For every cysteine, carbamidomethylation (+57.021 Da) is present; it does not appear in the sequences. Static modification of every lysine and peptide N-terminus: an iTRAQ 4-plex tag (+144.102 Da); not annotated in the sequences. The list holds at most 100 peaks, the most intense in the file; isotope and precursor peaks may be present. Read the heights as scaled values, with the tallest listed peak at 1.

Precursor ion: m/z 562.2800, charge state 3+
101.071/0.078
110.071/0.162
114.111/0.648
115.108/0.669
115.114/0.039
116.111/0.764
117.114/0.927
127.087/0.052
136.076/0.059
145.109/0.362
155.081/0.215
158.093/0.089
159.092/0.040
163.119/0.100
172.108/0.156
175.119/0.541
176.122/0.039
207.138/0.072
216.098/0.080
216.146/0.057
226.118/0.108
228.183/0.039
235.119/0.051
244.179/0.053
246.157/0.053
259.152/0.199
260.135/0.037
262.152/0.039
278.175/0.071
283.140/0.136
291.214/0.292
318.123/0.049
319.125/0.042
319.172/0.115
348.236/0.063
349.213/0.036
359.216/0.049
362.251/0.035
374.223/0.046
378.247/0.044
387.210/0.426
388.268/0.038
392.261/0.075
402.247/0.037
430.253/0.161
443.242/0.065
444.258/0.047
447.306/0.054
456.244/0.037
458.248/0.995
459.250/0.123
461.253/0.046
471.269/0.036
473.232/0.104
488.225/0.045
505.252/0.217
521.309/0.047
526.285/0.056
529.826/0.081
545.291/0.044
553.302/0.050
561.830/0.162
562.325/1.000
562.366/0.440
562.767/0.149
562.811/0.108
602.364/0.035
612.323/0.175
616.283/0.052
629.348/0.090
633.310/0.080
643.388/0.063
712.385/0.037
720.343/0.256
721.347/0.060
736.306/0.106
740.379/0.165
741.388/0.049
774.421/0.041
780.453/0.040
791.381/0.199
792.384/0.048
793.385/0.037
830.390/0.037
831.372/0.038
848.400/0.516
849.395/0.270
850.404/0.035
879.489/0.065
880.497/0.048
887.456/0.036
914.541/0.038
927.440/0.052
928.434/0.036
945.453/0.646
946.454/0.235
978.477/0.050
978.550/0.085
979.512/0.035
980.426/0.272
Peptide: NQAPGQPGASQWGSR
Conf.: high
Modified residues: only the fixed ones; Chemical formula: C68[13C]3H109N24[15N]O23; Error: -1.0 ppm; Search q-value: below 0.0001; Species: Mus musculus; Observed mass: 1683.818 Da
Fragment ions:
mz,ion
101.07,Imm-Q
114.11,reporter
115.11,reporter
115.11,reporter
116.11,reporter
117.11,reporter
127.09,internal PG-CO
145.11,whole tag
155.08,internal PG
158.09,y1-NH3
159.09,Imm-W
175.12,y1
176.12,y1 isotope
216.10,internal SQ
226.12,internal QP
259.15,b1
262.15,y2
283.14,internal PGQ
319.17,y3
359.22,a2
387.21,b2
430.25,a3
458.25,b3
459.25,b3 isotope
473.23,y9++
488.23,y4-NH3
505.25,y4
612.32,b5
616.28,y5-NH3
633.31,y5
712.39,a6
720.34,y6
721.35,y6 isotope
740.38,b6
741.39,b6 isotope
791.38,y7
792.38,y7 isotope
793.39,y7 2nd isotope
830.39,y8-H2O
831.37,y8-NH3
848.40,y8
927.44,y9-H2O
945.45,y9
946.45,y9 isotope

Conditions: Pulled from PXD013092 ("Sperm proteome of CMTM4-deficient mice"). The analysed material came from Mus musculus. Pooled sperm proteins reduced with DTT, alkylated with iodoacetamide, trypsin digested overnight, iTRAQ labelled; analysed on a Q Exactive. Proteolytic enzyme: trypsin. MS used: Q Exactive.